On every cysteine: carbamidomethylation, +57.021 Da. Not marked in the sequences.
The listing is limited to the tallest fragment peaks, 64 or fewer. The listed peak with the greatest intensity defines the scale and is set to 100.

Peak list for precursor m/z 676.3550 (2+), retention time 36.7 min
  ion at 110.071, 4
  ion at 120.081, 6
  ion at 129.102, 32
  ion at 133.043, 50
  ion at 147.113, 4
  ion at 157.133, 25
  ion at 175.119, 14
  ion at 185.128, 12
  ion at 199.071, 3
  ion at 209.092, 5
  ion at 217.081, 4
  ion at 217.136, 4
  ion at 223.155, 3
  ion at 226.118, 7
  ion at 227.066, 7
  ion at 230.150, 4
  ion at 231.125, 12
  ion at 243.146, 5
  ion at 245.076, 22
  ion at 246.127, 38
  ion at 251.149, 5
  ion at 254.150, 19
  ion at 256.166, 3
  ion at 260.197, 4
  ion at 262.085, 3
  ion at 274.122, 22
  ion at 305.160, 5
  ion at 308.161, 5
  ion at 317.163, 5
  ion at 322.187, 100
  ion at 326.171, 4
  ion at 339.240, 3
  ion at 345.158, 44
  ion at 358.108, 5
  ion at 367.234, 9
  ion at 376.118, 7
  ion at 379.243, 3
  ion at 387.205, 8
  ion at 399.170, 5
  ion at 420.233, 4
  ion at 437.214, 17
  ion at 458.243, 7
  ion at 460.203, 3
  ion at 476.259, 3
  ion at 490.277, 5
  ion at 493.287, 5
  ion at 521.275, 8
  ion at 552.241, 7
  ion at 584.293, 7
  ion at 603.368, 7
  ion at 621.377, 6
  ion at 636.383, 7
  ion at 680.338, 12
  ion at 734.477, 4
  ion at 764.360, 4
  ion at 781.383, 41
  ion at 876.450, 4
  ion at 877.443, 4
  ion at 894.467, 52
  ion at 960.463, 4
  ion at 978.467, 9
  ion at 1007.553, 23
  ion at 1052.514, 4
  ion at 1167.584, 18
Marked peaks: imm F = 120.081, imm C(cam) = 133.043, a2 = 157.133, y1 = 175.119, b2 = 185.128, TK internal = 230.150, LC-CO internal = 246.127, LC internal = 274.122, y2-NH3 = 305.160, a3 = 317.163, y2 = 322.187, b3 = 345.158, LCI internal = 387.205, y3 = 437.214, b4 = 458.243, TKDD internal = 460.203, y4 = 552.241, y9++ = 584.293, y5 = 680.338, y6-NH3 = 764.360, y6 = 781.383, y7-H2O = 876.450, y7-NH3 = 877.443, y7 = 894.467, y8 = 1007.553, y9 = 1167.584
Putative IDs: {"ALCILTKDDFR": 0.99}
Mods: only the fixed ones
Molecular formula: C59H98N16O18S
Calculated monoisotopic mass: 1350.6966 Da
Backbone bonds with an ion: 9 of 10

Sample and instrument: Experimental condition: run type: standard. Dissociation method: HCD. These are synthetic peptides, not a digest.